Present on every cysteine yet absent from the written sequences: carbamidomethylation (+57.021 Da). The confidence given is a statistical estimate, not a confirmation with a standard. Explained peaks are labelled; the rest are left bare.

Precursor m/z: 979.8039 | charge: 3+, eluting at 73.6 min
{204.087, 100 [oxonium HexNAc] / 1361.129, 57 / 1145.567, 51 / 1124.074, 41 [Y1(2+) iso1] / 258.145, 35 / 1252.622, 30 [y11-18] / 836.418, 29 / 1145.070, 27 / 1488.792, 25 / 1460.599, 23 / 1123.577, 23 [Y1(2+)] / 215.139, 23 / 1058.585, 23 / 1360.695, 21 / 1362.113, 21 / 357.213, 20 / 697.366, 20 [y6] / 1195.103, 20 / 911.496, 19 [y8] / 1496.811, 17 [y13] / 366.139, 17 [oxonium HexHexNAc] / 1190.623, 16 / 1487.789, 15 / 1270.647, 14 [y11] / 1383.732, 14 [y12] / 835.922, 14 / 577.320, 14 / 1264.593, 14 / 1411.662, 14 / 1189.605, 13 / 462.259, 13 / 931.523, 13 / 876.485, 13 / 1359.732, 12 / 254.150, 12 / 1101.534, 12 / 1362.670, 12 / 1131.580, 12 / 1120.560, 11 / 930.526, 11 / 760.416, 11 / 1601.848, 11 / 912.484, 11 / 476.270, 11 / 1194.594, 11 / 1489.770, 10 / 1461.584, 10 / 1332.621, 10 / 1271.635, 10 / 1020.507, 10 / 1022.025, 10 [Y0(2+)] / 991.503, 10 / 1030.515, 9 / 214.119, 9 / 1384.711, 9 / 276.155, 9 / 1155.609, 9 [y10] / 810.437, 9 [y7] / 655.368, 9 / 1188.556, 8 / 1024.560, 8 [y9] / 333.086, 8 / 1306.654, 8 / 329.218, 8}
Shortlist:
  MN[+892.3172]TTVLLDMITLGENIHK picked at isotope +2 [90%]
PTMs: an N-glycan of composition HexNAc2Hex3 on N2; Chemical formula: C122H207N25O53S2; Monoisotopic mass: 2934.3713 Da; From protein: Uncharacterized protein (PSYICH_LOCUS2493, A0A9P0CHA6); Position in protein: 42-59; Order not fixed by the main ion series: M1-V5, G13-K18

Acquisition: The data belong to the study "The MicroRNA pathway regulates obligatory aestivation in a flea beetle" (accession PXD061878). Sample species: Psylliodes chrysocephalus. Recorded for this sample: material: whole body, adult females (pool of 4). Enzyme: trypsin. Instrument: Q Exactive, HCD.